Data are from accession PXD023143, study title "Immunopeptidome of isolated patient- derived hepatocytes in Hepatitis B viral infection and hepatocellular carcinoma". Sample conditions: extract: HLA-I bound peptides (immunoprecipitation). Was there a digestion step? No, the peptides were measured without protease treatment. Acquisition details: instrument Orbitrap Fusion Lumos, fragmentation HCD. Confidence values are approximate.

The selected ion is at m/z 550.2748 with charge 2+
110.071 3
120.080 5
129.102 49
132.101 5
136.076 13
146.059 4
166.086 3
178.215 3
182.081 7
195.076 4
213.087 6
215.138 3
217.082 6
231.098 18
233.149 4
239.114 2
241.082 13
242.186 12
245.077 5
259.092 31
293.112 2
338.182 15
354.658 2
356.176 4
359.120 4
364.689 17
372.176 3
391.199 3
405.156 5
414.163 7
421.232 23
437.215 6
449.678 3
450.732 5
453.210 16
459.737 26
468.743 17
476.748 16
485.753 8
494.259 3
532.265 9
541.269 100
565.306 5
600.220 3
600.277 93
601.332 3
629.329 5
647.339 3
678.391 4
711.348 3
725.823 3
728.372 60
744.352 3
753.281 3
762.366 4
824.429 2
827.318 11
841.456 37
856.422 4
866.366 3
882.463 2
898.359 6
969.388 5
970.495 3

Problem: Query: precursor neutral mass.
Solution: Computed: 1098.535 Da. Method: (m/z − 1.00728) × 2.

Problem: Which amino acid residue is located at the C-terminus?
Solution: The residue is tyrosine (Y).

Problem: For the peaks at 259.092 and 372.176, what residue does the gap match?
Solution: A gap of 113.084 fits leucine or isoleucine (L/I), residue mass 113.084.

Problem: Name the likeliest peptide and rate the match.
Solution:
1) EELKFDRY	99%

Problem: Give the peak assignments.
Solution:
* 120.080 = F immonium
* 136.076 = Y immonium
* 182.081 = y1
* 231.098 = a2
* 241.082 = b2-H2O
* 242.186 = int LK
* 259.092 = b2
* 338.182 = y2
* 356.176 = y5-NH3^2
* 364.689 = y5^2
* 372.176 = b3
* 391.199 = int KFD
* 421.232 = y6^2
* 450.732 = b7-H2O^2
* 453.210 = y3
* 459.737 = b7^2
* 476.748 = y7-H2O^2
* 485.753 = y7^2
* 541.269 = prec-H2O^2
* 600.277 = y4
* 629.329 = b5-H2O
* 647.339 = b5
* 711.348 = y5-NH3
* 728.372 = y5
* 744.352 = b6-H2O
* 762.366 = b6
* 824.429 = y6-NH3
* 841.456 = y6
* 970.495 = y7

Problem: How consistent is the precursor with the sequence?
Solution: The m/z calculates to 550.2746, so the error is +0.4 ppm.